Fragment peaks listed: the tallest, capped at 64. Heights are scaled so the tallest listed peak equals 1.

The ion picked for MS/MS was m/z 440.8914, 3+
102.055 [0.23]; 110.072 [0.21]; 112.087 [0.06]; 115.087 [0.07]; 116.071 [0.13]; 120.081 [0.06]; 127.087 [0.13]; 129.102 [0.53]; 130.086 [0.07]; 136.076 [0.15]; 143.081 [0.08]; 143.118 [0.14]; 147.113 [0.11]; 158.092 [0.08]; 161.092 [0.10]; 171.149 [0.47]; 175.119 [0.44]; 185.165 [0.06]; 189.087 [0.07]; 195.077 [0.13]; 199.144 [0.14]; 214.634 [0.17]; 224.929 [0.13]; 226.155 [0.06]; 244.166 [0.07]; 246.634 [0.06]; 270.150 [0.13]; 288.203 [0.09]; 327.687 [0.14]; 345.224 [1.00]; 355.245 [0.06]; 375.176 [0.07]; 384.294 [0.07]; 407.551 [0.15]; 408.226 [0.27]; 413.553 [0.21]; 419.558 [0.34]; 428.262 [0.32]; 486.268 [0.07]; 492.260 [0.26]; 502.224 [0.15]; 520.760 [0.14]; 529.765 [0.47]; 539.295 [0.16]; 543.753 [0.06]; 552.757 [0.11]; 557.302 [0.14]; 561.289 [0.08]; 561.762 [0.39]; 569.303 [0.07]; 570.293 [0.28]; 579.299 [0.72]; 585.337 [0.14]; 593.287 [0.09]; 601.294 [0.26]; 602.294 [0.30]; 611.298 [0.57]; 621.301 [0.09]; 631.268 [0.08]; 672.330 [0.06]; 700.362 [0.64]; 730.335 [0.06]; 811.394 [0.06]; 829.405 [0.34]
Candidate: VVRTEDEM(ox)GLR
Certainty: near certain, 99%
Other contenders: none in contention
Chemical formula: C53H93N17O20S
Bonds covered: 9 of 10
Precursor neutral mass: 1319.652 Da
Residues the ladder does not order: T4-E5
Peak labels: 102.055 is immonium E | 112.087 is immonium R-NH3 | 158.092 is y(1)-NH3 | 171.149 is a(2) | 175.119 is y(1) | 199.144 is b(2) | 214.634 is y(4)-CH4SO++ | 246.634 is y(4)++ | 288.203 is y(2) | 345.224 is y(3) | 355.245 is b(3) | 419.558 is p-CH4SO+++ | 428.262 is y(4)-CH4SO | 486.268 is int. VRTE | 492.260 is y(4) | 502.224 is int. RTED | 529.765 is y(9)-CH4SO++ | 552.757 is y(9)-H2O++ | 557.302 is y(5)-CH4SO | 561.762 is y(9)++ | 579.299 is y(10)-CH4SO++ | 585.337 is b(5) | 602.294 is y(10)-H2O++ | 611.298 is y(10)++ | 621.301 is y(5) | 672.330 is y(6)-CH4SO | 700.362 is b(6) | 811.394 is b(7)-H2O | 829.405 is b(7)

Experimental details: Proteins were subjected to digestion with trypsin. Data were collected with HCD fragmentation on Q Exactive HF.